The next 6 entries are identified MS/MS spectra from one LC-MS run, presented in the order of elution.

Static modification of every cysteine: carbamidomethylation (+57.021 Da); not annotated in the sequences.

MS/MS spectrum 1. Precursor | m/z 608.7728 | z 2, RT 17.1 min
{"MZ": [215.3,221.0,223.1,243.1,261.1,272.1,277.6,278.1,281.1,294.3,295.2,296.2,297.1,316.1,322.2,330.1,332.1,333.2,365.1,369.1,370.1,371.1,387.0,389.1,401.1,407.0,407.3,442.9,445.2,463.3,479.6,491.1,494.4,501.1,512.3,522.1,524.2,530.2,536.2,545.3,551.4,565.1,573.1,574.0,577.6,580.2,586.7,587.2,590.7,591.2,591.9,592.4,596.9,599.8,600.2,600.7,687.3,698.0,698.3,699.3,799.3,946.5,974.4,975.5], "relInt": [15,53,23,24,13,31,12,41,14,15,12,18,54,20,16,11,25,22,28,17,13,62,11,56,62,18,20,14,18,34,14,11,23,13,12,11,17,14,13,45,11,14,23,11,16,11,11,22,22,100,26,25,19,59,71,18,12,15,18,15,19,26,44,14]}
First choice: LESENNEPER
Match confidence: 98%
Matched intensity: 19% | Measured neutral mass: 1215.531 Da
Matched peaks:
b2: 243.1
b3: 330.1
y3: 401.1
y4: 530.2
b5: 573.1
b5 13C: 574.0
precursor-H2O^2: 599.8
b6: 687.3
b7-NH3: 799.3
y8: 974.4
y8 13C: 975.5

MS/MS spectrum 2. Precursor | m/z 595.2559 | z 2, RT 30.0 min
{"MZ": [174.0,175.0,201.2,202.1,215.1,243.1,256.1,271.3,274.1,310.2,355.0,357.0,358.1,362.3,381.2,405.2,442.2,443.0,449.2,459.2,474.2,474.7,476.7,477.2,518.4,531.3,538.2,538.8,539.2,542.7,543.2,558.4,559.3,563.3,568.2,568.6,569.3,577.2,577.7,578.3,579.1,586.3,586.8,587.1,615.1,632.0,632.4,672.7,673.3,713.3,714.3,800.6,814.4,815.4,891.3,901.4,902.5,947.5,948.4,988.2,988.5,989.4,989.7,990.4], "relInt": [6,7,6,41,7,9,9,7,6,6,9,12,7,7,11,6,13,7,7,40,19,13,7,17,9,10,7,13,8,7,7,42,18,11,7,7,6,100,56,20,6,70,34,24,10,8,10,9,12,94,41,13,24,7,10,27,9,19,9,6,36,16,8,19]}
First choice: NSSSTPYYDR
Match confidence: 99%
Matched intensity: 41% | Measured neutral mass: 1188.497 Da
Matched peaks:
a2: 174.0
y1: 175.0
b2: 202.1
b3-H2O: 271.3
a5: 449.2
b5-H2O: 459.2
b5: 477.2
y9^2: 538.2
precursor-H2O^2: 586.3
y5: 713.3
y5 13C: 714.3
y6: 814.4
y6 13C: 815.4
y7: 901.4
y7 13C: 902.5
y8: 988.5
y8 13C: 989.4

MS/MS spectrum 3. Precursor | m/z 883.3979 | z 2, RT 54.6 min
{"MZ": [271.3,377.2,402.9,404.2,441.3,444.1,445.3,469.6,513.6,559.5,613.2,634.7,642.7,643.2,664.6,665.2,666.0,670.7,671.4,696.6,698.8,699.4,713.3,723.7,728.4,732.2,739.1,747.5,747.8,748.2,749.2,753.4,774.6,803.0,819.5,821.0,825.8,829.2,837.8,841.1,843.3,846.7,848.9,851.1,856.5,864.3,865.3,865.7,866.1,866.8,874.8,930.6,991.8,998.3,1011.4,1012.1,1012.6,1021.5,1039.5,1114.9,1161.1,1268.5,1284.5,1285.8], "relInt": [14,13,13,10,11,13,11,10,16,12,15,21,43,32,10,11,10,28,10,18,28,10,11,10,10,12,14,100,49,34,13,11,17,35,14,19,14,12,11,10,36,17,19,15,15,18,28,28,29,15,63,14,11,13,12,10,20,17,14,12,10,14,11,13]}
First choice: [+42.0106]-TEPGPGSSEHADDGVLR
Match confidence: 99%
Matched intensity: 25% | Measured neutral mass: 1764.781 Da
Matched peaks:
y2-NH3: 271.3
y4: 444.1
y5: 559.5
y14^2: 698.8
y7-NH3: 728.4
y15^2: 747.5
y16-H2O^2: 803.0
precursor-H2O^2: 874.8
y9: 1011.4
b10: 1021.5

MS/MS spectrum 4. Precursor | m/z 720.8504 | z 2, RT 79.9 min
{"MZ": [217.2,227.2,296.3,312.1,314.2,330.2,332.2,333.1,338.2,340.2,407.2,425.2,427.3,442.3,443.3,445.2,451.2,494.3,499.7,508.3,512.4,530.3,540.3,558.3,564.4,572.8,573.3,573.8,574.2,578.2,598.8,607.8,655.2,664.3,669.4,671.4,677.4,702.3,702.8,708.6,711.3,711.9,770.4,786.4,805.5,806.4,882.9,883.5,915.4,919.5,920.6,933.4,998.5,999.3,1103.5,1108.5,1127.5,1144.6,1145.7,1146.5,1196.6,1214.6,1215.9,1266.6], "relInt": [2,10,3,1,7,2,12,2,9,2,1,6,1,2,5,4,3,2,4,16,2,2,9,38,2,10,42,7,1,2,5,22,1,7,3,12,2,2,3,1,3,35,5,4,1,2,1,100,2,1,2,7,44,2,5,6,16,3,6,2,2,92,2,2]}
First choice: LLSEDPDYGLYR
Match confidence: 99%
Matched intensity: 77% | Measured neutral mass: 1439.686 Da
Matched peaks:
b2: 227.2
b3-H2O: 296.3
b3: 314.2
y2: 338.2
b4-H2O: 425.2
y7^2: 442.3
b4: 443.3
y3: 451.2
y8^2: 499.7
y4: 508.3
b5-H2O: 540.3
b5: 558.3
y10-H2O^2: 598.8
y10^2: 607.8
y11^2: 664.3
y5: 671.4
precursor-H2O^2: 711.9
b7: 770.4
y6: 786.4
y7: 883.5
b8-H2O: 915.4
b8: 933.4
y8: 998.5
b10: 1103.5
y9: 1127.5
y10: 1214.6
b11: 1266.6

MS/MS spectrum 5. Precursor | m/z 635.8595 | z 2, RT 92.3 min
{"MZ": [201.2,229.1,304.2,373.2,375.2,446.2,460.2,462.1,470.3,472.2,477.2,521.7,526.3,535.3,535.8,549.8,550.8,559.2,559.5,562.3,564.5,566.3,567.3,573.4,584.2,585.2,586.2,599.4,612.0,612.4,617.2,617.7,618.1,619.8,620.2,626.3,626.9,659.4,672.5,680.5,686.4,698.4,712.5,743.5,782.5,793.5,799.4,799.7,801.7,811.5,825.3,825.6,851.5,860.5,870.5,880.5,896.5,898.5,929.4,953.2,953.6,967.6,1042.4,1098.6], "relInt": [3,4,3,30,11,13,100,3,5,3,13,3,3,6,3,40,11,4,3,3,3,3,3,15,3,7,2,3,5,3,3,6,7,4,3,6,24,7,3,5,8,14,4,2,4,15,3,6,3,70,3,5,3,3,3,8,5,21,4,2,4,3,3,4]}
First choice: ATPMALILSPTR
Match confidence: 99%
Matched intensity: 65% | Measured neutral mass: 1269.704 Da
Matched peaks:
y3: 373.2
y4: 460.2
b5: 472.2
y10^2: 549.8
y5: 573.4
b6: 585.2
b6 13C: 586.2
precursor-H2O^2: 626.9
b7-H2O: 680.5
y6: 686.4
b7: 698.4
y7-NH3: 782.5
b8-H2O: 793.5
b8: 811.5
b9-H2O: 880.5
b9: 898.5
a10: 967.6
y10: 1098.6

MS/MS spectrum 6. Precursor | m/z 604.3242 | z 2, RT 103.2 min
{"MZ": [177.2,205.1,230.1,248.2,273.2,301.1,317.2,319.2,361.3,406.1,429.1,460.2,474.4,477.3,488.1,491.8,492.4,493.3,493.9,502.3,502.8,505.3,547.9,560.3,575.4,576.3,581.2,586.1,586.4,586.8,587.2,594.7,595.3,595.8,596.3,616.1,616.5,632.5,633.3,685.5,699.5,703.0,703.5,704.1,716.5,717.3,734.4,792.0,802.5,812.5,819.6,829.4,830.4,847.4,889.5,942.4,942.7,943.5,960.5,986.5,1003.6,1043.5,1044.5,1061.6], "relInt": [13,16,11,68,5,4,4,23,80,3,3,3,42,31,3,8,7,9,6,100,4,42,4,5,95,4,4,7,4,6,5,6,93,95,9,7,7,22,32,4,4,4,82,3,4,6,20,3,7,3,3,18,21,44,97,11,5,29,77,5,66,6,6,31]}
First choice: GFNWQTLITK
Match confidence: 99%
Matched intensity: 82% | Measured neutral mass: 1206.634 Da
Matched peaks:
a2: 177.2
b2: 205.1
y2-H2O: 230.1
y2: 248.2
b3-H2O: 301.1
b3: 319.2
y3: 361.3
y4: 474.4
a4: 477.3
b4-NH3: 488.1
y8-H2O^2: 493.3
y8^2: 502.3
b4: 505.3
y5: 575.4
y5 13C: 576.3
precursor-H2O^2: 595.8
b5: 633.3
y6-H2O: 685.5
y6: 703.5
b6-H2O: 716.5
b6-NH3: 717.3
b6: 734.4
b7-H2O: 829.4
b7-NH3: 830.4
b7: 847.4
y7: 889.5
b8-H2O: 942.4
b8-NH3: 943.5
b8: 960.5
y8-NH3: 986.5
y8: 1003.6
b9-H2O: 1043.5
b9: 1061.6

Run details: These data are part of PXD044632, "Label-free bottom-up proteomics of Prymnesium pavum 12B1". Sample origin: Prymnesium parvum. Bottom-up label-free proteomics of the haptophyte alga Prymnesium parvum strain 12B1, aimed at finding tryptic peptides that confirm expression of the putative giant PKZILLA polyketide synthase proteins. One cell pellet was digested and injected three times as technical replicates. The protein sample was treated with trypsin for digestion. Spectra were acquired by CID fragmentation; the instrument was Orbitrap Fusion. Fragment masses are of low resolution, good to about 0.5 m/z.